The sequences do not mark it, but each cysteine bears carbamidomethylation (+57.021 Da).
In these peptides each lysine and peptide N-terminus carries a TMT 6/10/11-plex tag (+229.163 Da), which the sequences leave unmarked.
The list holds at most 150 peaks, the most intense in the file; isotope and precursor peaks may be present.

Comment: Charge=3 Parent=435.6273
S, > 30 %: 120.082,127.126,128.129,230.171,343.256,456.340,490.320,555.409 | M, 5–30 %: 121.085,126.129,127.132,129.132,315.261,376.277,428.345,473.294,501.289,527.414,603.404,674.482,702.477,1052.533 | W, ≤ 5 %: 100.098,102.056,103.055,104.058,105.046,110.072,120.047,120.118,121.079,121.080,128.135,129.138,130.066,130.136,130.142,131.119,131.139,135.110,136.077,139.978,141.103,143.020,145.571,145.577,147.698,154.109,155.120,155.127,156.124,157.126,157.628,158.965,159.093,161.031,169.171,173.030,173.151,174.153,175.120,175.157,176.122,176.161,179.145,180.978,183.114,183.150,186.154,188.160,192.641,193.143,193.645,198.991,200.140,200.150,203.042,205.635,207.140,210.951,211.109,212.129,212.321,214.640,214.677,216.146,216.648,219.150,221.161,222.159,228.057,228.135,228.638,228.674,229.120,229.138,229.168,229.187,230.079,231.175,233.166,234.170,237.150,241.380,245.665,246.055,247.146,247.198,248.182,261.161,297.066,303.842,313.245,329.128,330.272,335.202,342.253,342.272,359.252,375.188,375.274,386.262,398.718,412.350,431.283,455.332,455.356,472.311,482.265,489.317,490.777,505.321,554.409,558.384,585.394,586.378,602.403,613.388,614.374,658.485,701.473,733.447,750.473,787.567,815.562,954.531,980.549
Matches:
1) IIVFLNK [0.98]
Modifications: only the fixed ones
Chemical formula: C58[13C]8H111N11[15N]2O13
Calculated mass: 1303.8633 Da
Error: -2.5 ppm
Bond coverage: 6 of 6
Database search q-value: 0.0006
Precursor neutral mass: 1303.860 Da
Cleavage: one end was not made by the enzyme
Residues the ladder does not order: none
Labelled peaks: 120.082 immonium F, 555.409 b3, 456.340 b2, 490.320 y2, 230.171 cleaved tag, 343.256 b1, 128.129 reporter ion, 127.126 reporter ion, 702.477 b4, 376.277 y1, 126.129 reporter ion, 603.404 y3, 315.261 a1, 473.294 y2-NH3, 127.132 reporter ion, 527.414 a3, 674.482 a4, 129.132 reporter ion, 428.345 a2, 128.135 reporter ion, 233.166 internal-FL-CO, 750.473 y4, 586.378 y3-NH3, 231.175 cleaved tag isotope, 129.138 reporter ion, 472.311 y2-H2O, 228.135 internal-LN, 261.161 internal-FL, 359.252 y1-NH3, 815.562 b5, 130.136 reporter ion, 131.139 reporter ion, 733.447 y4-NH3, 130.142 reporter ion, 234.170 internal-FL-CO isotope, 245.665 y2^2, 200.140 internal-LN-CO, 219.150 internal-VF-CO, 585.394 y3-H2O, 247.146 internal-VF, 787.567 a5, 237.150 y2-NH3^2

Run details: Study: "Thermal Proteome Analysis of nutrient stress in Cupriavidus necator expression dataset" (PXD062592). Sample organism: Cupriavidus necator H16. The study examines how Cupriavidus necator H16 responds to nitrogen limitation, which induces PHA bioplastic production. Cells were grown 48 h in minimal gluconate medium with full or limited ammonium. They were compared by expression proteomics and by TMT-labelled thermal proteome profiling of intact cells across a heat gradient. Recorded for this sample: strain: H16; material: cells. The protein sample was treated with trypsin for digestion. Which instrument? Q Exactive. These are deconvoluted peaks, so an ion of higher charge, the precursor included, can appear at its 1+ m/z.